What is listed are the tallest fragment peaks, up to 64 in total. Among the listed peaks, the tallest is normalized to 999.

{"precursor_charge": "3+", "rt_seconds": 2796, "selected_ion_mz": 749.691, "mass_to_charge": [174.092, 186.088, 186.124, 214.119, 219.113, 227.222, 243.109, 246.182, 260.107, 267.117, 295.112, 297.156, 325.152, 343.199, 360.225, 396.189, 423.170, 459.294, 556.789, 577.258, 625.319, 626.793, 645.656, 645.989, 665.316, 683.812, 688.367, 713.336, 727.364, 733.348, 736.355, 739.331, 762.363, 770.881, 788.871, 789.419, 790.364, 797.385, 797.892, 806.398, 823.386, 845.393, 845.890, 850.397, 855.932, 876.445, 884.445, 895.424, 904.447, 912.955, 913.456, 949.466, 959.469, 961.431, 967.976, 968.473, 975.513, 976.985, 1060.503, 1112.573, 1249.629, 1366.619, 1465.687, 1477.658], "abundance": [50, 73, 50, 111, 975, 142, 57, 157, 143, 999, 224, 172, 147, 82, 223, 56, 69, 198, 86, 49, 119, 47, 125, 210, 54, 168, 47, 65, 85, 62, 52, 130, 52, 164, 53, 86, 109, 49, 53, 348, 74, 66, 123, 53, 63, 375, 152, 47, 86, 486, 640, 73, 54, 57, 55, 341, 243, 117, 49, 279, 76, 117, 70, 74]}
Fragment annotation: y(2) +VK (246.182) | y(3) +N (360.225) | y(4) +V (459.294) | y(6) +ND (688.367) | y(7) +T (789.419) | y(8) +S (876.445) | y(9) +V (975.513) | y(10) +H (1112.573) | y(10)++ (556.789) | y(11) +H (1249.629) | y(11)++ (625.319) | y(13)++ +GF (727.364) | y(14)++ +S (770.881) | y(15)++ +A (806.398) | y(16)++ +V (855.932) | y(17)++ +G (884.445) | y(18)++ +G (912.955) | y(19)++ +Q (976.985) | b(2) +YM (295.112) | b(3) +Q (423.170) | y(3)-NH3 (343.199) | y(14)-NH3++ (762.363) | y(15)-NH3++ (797.892) | y(18)-NH3++ (904.447) | y(19)-H2O++ (967.976) | y(19)-NH3++ (968.473) | a(2) (267.117) | int(QG) (186.088) | int(VN-CO) (186.124) | int(VN) (214.119) | int(QGG) (243.109) | int(MQ) (260.107) | y(18)++ isotope (913.456)
Leading candidate: YMQGGVASGFHHVSTNDVNVK 0.99
Chemical formula: C97H147N29O31S; Calculated mass: 2246.0539 Da; Explained intensity: 64%; Backbone bonds with an ion: 16 of 20; From protein: Macrophage-capping protein (scinlb, A5PMZ3); Protein's organism: Danio rerio; Measured neutral mass: 2246.051 Da; Residues the ladder does not order: Y1-M2, G9-F10, N16-D17, V20-K21

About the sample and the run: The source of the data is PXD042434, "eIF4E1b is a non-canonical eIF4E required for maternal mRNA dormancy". Taxon: Danio rerio. Protein digestion was performed with trypsin. Fragmentation type: HCD.